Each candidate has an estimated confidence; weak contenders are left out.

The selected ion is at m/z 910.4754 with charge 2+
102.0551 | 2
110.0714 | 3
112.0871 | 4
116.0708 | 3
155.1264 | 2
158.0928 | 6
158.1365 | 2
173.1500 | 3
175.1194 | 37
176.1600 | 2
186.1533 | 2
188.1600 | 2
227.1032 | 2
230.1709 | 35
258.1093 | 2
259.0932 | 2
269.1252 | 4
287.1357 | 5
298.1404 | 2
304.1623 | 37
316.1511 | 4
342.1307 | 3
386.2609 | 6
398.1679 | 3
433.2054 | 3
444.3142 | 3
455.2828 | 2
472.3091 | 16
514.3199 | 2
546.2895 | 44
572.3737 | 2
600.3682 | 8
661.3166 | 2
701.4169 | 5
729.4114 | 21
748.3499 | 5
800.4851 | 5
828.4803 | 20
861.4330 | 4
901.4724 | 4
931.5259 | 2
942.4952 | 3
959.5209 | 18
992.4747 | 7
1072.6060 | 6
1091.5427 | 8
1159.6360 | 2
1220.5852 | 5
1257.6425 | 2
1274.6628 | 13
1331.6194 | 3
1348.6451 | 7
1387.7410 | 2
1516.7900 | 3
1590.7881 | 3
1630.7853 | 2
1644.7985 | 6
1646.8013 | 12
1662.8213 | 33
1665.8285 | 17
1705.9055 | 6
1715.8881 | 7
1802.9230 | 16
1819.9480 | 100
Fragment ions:
mz,ion
175.1194,y1 +R
304.1623,y2 +E
433.2054,y3 +E
546.2895,y4 +L
661.3166,y5 +D
748.3499,y6 +S
861.4330,y7 +I
992.4747,y8 +M
1091.5427,y9 +V
1220.5852,y10 +E
1348.6451,y11 +Q
1705.9055,y12 +K(+229.16)
472.3091,b2 +NK(+229.16)
600.3682,b3 +Q
729.4114,b4 +E
828.4803,b5 +V
959.5209,b6 +M
1072.6060,b7 +I
1159.6360,b8 +S
1274.6628,b9 +D
1387.7410,b10 +L
1516.7900,b11 +E
158.0928,y1-NH3
287.1357,y2-NH3
1331.6194,y11-NH3
455.2828,b2-NH3
942.4952,b6-NH3
1257.6425,b9-NH3
444.3142,a2
572.3737,a3
701.4169,a4
800.4851,a5
931.5259,a6
901.4724,parent-H2O^2
1819.9480,parent
258.1093,internal-QE
259.0932,internal-EE
298.1404,internal-ISD-H2O
316.1511,internal-ISD
102.0551,immonium E
112.0871,immonium R-NH3
230.1709,whole tag
Putative peptide: NK(+229.16)QEVMISDLEER (high)
Modifications: a TMT 6/10/11-plex tag on K2; Chemical formula: C73[13C]4H131N20[15N]O27S; Calculated mass: 1818.9349 Da; Mass error: +0.8 ppm; Cleavages seen: 12 of 12; Protein: Myosin-10 (MYH10, P35580); Species: Homo sapiens; Precursor neutral mass: 1818.936 Da

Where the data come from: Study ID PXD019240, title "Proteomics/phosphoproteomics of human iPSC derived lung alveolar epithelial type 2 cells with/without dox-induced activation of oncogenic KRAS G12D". The sample was sourced from Homo sapiens. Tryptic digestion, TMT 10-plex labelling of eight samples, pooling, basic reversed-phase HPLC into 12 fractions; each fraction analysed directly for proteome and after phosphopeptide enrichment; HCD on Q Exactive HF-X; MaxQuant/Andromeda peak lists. Sample conditions: strain: iPSC line with NKX2-1 GFP and SFTPC tdTomato reporters; material: iPSC-derived alveolar epithelial type 2 cells; genotype: doxycycline-inducible KRAS G12D in AAVS1; extract: whole proteome; tmt mix: doxycycline vs vehicle. Protease for the digest: trypsin. Instrument | Q Exactive HF-X. Fragment m/z values are singly charged equivalents where a charge could be assigned, and as recorded otherwise.